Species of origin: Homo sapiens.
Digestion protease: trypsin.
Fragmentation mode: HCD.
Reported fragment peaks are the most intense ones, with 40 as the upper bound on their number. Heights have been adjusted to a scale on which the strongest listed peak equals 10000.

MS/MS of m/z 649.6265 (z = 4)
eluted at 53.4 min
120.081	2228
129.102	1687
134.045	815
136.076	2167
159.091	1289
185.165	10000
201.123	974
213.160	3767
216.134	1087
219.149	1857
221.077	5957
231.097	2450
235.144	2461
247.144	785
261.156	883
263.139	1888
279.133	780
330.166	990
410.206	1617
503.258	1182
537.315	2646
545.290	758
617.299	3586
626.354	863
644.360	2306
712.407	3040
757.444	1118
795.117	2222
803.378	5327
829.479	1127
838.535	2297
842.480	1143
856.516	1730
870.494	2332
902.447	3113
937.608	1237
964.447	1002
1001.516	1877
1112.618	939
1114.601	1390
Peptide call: VITEVSKVPSLSKLLVVWNNQNK - fairly high, 90%
Formula: C118H199N31O34 | Calculated mass: 2594.4796 Da | Backbone bonds with an ion: 10 of 22 | Protein match: Exostosin-2 (EXT2, Q93063) | Residues: 472-494 | Species: Homo sapiens | Order not shown by the fragments: V1-I2, T3-K7, P9-L14, N20-Q21, N22-K23
What each peak is:
120.081	2228 ?
129.102	1687 y1-H2O+
134.045	815 ?
136.076	2167 ?
159.091	1289 imm. W
185.165	10000 a2+
201.123	974 SL internal
213.160	3767 b2+
216.134	1087 SK internal
219.149	1857 ?
221.077	5957 ?
231.097	2450 TE internal
235.144	2461 ?
247.144	785 ?
261.156	883 y2+
263.139	1888 ?
279.133	780 ?
330.166	990 TEV internal
410.206	1617 ?
503.258	1182 y4+
537.315	2646 ?
545.290	758 ?
617.299	3586 y5+
626.354	863 ?
644.360	2306 ?
712.407	3040 ?
757.444	1118 b7+
795.117	2222 y21+++
803.378	5327 y6+
829.479	1127 ?
838.535	2297 ?
842.480	1143 ?
856.516	1730 b8+
870.494	2332 y15++
902.447	3113 y7+
937.608	1237 ?
964.447	1002 ?
1001.516	1877 y8+
1112.618	939 ?
1114.601	1390 y9+